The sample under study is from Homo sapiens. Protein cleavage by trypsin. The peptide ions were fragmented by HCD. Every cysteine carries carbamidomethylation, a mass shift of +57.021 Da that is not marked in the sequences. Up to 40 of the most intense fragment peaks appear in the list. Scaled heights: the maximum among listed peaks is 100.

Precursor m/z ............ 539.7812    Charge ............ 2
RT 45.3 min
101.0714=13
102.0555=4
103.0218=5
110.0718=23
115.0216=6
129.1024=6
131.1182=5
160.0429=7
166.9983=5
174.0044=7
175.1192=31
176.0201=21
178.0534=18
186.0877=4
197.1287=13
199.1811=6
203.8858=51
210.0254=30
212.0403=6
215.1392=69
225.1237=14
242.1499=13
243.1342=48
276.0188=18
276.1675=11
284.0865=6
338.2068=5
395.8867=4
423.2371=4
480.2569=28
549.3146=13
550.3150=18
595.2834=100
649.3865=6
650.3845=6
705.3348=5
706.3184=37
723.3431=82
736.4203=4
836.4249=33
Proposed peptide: ELIQN(deam)GFTR [99%]
Mods: deamidation on N5; Molecular formula: C47H75N13O16; Calculated mass: 1077.5455 Da; Intensity explained: 63%; Protein: CDK2-associated and cullin domain-containing protein 1 (CACUL1, Q86Y37); Protein positions: 334-342; Precursor neutral mass: 1077.548 Da; Order not shown by the fragments: E1-L2
Annotated peaks: 595.2834 y5, 723.3431 y6, 215.1392 a2, 243.1342 b2, 706.3184 y6-NH3, 836.4249 y7, 175.1192 y1, 480.2569 y4, 225.1237 b2-H2O, 101.0714 Imm-Q, 242.1499 int(IQ), 276.1675 y2, 338.2068 b3-H2O, 705.3348 y6-H2O, 102.0555 a1, 423.2371 y3